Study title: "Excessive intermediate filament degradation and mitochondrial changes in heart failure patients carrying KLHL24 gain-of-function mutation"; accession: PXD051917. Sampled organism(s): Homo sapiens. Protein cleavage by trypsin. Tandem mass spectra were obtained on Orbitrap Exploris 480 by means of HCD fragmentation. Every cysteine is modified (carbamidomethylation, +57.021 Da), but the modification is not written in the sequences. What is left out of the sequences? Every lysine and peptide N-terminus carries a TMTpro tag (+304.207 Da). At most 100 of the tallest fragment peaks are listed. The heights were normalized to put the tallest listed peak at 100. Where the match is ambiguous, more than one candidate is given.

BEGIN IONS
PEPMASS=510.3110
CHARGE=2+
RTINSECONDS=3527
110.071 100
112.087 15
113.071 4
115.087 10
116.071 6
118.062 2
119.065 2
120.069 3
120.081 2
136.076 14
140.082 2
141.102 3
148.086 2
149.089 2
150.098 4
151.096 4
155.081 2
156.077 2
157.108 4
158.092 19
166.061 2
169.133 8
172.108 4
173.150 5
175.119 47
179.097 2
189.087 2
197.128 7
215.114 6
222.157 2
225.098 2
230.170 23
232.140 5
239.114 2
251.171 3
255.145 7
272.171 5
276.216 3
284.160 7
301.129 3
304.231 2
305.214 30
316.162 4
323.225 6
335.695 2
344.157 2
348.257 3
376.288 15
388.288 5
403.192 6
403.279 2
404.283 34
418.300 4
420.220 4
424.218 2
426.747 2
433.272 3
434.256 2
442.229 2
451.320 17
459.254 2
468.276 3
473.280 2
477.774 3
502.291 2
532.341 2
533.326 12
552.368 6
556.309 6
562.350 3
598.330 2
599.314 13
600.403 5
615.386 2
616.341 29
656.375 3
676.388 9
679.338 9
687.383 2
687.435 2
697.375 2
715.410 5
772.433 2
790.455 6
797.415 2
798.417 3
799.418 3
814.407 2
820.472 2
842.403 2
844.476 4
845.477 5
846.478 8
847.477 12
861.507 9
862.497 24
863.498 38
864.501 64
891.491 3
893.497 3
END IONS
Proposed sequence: VPVSTGR
Probability correct: 95%
Could also be: none close
Molecular formula: C38[13C]7H79N11[15N]2O13; Theoretical neutral mass: 1018.6096 Da; Precursor error: -2.1 ppm; Explained intensity: 31%; Species: Homo sapiens; Residues whose order the peaks leave open: P2-V3
Explained peaks:
- 112.087: R-NH3 immonium
- 157.108: y1-H2O
- 158.092: y1-NH3
- 175.119: y1
- 215.114: y2-NH3
- 232.140: y2
- 284.160: int PVS
- 305.214: whole tag
- 316.162: y3-NH3
- 376.288: a1
- 403.192: y4-NH3
- 404.283: b1
- 420.220: y4
- 442.229: int PVSTG
- 598.330: y6-H2O
- 599.314: y6-NH3
- 600.403: b3
- 616.341: y6
- 687.435: b4